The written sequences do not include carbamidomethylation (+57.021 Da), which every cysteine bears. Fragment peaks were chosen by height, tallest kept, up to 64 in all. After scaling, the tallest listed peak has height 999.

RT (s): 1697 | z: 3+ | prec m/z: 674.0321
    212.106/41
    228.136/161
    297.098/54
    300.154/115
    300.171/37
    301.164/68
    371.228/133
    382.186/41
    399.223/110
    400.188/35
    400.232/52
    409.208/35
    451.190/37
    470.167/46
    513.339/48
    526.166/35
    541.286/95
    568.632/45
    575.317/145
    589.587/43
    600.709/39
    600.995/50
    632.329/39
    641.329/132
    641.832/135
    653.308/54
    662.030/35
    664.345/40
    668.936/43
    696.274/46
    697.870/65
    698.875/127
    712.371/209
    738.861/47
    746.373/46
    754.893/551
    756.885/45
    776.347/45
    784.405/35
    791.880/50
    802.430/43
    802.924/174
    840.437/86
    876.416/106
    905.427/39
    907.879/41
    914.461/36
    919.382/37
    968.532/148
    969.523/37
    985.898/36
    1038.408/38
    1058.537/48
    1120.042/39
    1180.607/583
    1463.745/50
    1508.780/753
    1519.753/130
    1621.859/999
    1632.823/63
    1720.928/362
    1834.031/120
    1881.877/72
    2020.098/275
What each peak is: 575.317 is y5, 712.371 is y6, 840.437 is y7, 968.532 is y8, 1180.607 is y10, 641.329 is y11++, 697.870 is y12++, 1508.780 is y13, 754.893 is y13++, 1621.859 is y14, 1720.928 is y15, 1834.031 is y16, 300.154 is b3, 399.223 is b4, 632.329 is y11-H2O++, 746.373 is y13-NH3++, 802.430 is y14-H2O++, 802.924 is y14-NH3++, 371.228 is a4, 228.136 is int(IN), 641.832 is y11++ isotope
Sequence: ADLVINLTPDKQHSDVVR, 0.99
Intensity explained: 68%; Backbone bonds with an ion: 11 of 17; Observed mass: 2019.074 Da; Peptide ends: one end was not made by the enzyme

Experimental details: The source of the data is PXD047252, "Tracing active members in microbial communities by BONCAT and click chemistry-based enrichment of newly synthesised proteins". Organisms in this study: Saccharomyces cerevisiae and Escherichia coli str. K-12 substr. W3110. Sample details: extract: newly synthesised protein eluate (amino acid-blocked streptavidin beads). The protein sample was treated with trypsin for digestion. Which instrument? Bruker Daltonics timsTOF series.